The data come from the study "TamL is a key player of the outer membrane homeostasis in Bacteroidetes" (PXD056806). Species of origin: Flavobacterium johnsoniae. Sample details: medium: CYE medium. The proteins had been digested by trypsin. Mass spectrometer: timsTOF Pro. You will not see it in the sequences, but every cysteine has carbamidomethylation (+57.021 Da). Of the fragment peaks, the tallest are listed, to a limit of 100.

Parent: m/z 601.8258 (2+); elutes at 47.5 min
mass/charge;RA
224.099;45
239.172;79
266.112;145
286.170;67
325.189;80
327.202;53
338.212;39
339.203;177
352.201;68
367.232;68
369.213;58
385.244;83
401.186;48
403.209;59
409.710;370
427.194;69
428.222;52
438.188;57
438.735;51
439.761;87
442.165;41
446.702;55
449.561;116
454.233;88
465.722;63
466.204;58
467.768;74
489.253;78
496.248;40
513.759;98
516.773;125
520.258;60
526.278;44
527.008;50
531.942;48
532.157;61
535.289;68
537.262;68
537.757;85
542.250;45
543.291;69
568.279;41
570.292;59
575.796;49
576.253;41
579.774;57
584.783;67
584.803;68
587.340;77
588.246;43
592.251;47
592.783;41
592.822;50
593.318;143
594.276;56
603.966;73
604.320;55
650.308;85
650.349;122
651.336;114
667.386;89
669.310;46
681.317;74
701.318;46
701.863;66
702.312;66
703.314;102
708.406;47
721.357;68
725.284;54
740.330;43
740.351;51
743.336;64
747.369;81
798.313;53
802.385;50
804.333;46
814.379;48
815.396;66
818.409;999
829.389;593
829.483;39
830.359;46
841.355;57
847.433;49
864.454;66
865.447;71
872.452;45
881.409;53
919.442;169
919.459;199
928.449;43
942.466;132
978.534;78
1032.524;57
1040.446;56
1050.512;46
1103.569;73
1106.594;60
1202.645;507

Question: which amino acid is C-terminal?
Lysine, written K.

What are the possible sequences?
VALTPAGVSEMK
How sure: almost certain
Could also be: -

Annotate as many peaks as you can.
{"325.189": "internal PAGV", "367.232": "b4-H2O", "385.244": "b4", "401.186": "y8-NH3++", "409.710": "y8++", "516.773": "y10++", "543.291": "y11-H2O++", "592.822": "precursor-H2O++", "593.318": "precursor-NH3++", "650.308": "y6", "721.357": "y7", "818.409": "y8", "919.459": "y9", "1032.524": "y10", "1103.569": "y11", "1202.645": "precursor"}

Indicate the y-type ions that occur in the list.
y6, y7, y8, y9, y10 and y11.

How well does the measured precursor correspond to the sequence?
m/z (calc) = 601.8261; error = -0.5 ppm.

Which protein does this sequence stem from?
Alanine dehydrogenase (BKM63_01455, A0A1J7CWB6), residues 16 to 27; number of other genes with the same peptide: 1.